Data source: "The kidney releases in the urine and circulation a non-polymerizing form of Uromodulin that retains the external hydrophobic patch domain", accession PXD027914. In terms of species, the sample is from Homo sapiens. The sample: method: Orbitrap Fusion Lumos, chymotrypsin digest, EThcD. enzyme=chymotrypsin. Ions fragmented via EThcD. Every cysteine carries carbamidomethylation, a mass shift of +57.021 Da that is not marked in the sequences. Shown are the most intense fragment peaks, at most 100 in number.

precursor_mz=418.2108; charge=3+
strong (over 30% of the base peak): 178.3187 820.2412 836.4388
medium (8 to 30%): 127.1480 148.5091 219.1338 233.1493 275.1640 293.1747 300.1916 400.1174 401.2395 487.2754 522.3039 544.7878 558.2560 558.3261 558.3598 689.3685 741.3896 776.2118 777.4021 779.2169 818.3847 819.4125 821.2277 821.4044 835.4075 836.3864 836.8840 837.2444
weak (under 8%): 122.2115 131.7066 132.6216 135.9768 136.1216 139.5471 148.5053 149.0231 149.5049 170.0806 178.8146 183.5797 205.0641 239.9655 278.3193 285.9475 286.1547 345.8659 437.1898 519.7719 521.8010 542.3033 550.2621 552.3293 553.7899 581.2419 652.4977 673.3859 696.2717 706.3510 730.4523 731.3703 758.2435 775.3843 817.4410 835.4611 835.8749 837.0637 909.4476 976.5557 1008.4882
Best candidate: VEAIKDSGRDY
Confidence: 0.90
Modified residues: none | Intensity explained: 10% | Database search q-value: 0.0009 | Protein: Apolipoprotein A-I (APOA1, P15497)
Labelled peaks:
ion	m/z
z3	437.1898
z5	581.2419
z6	696.2717
z9	1008.4882
c5	558.3598
c6	673.3859
c8	817.4410
c9++	487.2754
c10++	544.7878